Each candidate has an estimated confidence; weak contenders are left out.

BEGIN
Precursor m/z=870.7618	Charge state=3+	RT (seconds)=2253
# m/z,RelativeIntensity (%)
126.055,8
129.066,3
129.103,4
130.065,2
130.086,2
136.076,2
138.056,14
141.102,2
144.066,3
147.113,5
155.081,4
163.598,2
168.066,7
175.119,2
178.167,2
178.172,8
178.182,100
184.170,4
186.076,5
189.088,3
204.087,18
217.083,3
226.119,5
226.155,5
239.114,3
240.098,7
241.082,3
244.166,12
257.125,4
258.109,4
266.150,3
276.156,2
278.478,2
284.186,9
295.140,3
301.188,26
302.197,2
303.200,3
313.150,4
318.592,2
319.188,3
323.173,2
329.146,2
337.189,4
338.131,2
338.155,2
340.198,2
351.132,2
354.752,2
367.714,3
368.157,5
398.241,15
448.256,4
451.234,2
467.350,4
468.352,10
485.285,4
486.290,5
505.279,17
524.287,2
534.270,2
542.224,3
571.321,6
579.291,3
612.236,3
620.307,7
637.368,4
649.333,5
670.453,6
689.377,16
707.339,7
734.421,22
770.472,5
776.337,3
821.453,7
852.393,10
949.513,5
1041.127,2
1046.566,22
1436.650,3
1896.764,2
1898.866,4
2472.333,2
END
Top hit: no reliable match

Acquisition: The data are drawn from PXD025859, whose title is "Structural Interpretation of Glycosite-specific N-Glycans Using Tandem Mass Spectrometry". Experimental condition: organism: Mus musculus; material: brain; treatment: fucosidase. The protein sample was treated with trypsin for digestion. Instrument: Orbitrap Fusion Lumos, HCD.